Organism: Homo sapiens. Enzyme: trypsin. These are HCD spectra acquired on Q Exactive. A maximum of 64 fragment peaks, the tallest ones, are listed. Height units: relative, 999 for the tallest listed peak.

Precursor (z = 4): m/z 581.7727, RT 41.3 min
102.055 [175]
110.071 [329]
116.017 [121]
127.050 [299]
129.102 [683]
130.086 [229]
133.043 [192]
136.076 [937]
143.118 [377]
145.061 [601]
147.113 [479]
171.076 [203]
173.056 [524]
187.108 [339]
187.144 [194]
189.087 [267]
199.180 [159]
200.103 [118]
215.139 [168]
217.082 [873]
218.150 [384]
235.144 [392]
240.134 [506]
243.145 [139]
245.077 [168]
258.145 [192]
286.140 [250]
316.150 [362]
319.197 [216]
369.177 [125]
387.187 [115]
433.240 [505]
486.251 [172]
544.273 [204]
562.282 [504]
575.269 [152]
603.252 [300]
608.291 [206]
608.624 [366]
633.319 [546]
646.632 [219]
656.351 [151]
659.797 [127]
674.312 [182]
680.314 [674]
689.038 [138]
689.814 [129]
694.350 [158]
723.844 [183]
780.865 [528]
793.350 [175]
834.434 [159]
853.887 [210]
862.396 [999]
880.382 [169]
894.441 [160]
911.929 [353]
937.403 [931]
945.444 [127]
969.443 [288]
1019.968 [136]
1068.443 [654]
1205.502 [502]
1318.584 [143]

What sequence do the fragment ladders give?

With m/z 581.7727 and charge 4+, the precursor has a neutral mass of 2323.062 Da.

y-ion ladder, read starting at the C-terminus, from H2O plus a proton (19.018):
y1 147.113: +128.095 = K
y2 218.150: +71.037 = A
y3 319.197: +101.047 = T
y4 433.240: +114.043 = N
y5 562.282: +129.042 = E
y6 633.319: +71.037 = A
y7 793.350: +160.031 = C(+57.02)
y8 880.382: +87.032 = S
y9 937.403: +57.021 = G
y10 1068.443: +131.040 = M
y11 1205.502: +137.059 = H
y12 1318.584: +113.082 = L/I
From the final y ion to the full peptide (MH+): 1005.48 = an unread stretch

The b ions, taken from the N-terminus, build up from a proton (1.007):
b2 173.056: +172.049 = possibly D + G (order not shown)
b3 286.140: +113.084 = L/I
b4 387.187: +101.047 = T

Joining the ladders at b 387.187 and y 1318.584: 619.31 = an unread stretch

Sequence with mass gaps: [172.049 Da]LT[619.31 Da]LHMGSC[Carbamidomethyl]AENTAK. Read L as L or I.

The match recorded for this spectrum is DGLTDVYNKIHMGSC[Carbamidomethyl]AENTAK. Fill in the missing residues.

172.049: DG, 172.048 by calculation
619.31: DVYNK, 619.297 by calculation
The peptide's calculated mass is 2323.057 Da.

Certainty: 99%
Assigned peaks: 862.396 = y(15)^2, 136.076 = Imm-Y, 937.403 = y(9), 217.082 = int. TD, 129.102 = y(1)-H2O, 680.314 = y(18)^3, 1068.443 = y(10), 145.061 = a(2), 633.319 = y(6), 780.865 = y(14)^2, 173.056 = b(2), 433.240 = y(4), 562.282 = y(5), 1205.502 = y(11), 147.113 = y(1), 218.150 = y(2), 608.624 = y(16)^3+i, 316.150 = int. TDV, 911.929 = y(16)^2, 110.071 = Imm-H, 603.252 = y(11)^2, 969.443 = y(17)^2, 189.087 = int. TD-CO, 286.140 = b(3), 130.086 = y(1)-NH3, 646.632 = y(17)^3, 319.197 = y(3), 853.887 = y(15)-NH3^2, 608.291 = y(16)^3, 544.273 = y(5)-H2O, 187.144 = int. LT-CO, 133.043 = Imm-C(cam), 258.145 = a(3), 723.844 = y(13)^2, 102.055 = Imm-E, 793.350 = y(7), 880.382 = y(8), 215.139 = int. LT, 575.269 = y(15)^3, 1318.584 = y(12), 243.145 = int. NK, 1019.968 = y(18)^2, 659.797 = y(12)^2, 369.177 = b(4)-H2O, 387.187 = b(4)